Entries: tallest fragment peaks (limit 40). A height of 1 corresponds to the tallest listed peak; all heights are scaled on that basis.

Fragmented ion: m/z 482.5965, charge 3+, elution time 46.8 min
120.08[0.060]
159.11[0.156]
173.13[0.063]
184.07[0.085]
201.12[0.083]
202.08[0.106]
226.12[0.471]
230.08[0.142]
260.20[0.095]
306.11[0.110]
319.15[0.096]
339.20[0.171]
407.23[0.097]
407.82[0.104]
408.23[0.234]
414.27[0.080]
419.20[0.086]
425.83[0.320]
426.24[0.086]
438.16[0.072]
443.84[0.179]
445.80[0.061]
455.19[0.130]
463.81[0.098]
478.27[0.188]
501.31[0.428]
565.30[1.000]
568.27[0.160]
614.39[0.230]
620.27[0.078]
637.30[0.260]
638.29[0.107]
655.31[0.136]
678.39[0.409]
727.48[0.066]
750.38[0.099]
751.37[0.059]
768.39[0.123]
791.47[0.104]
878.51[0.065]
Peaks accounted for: [(260.20, "y2"), (407.23, "y3"), (478.27, "y4"), (565.30, "y5"), (678.39, "y6"), (791.47, "y7"), (878.51, "y8"), (230.08, "b2"), (455.19, "b4"), (568.27, "b5"), (655.31, "b6"), (768.39, "b7"), (414.27, "y4-CH4SO"), (501.31, "y5-CH4SO"), (614.39, "y6-CH4SO"), (727.48, "y7-CH4SO"), (438.16, "b4-NH3"), (637.30, "b6-H2O"), (750.38, "b7-H2O"), (202.08, "a2"), (173.13, "internal-LS-CO"), (201.12, "internal-LS"), (226.12, "internal-PQ"), (306.11, "internal-SAM[Oxidation]"), (339.20, "internal-PQL"), (419.20, "internal-ISAM[Oxidation]"), (426.24, "internal-PQLS")]
Top candidate: NDPQLSLISAM[Oxidation]IK
Match probability: 0.99
Formula: C62H108N16O21S
Bond coverage: 9 of 12
From protein: Signal transducing adapter molecule 1 (STAM, Q92783)
Residues the ladder does not order: N1-D2, P3-Q4, I12-K13

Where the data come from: Sample: Homo sapiens. Peptides were produced with trypsin as the protease. Ions fragmented via HCD.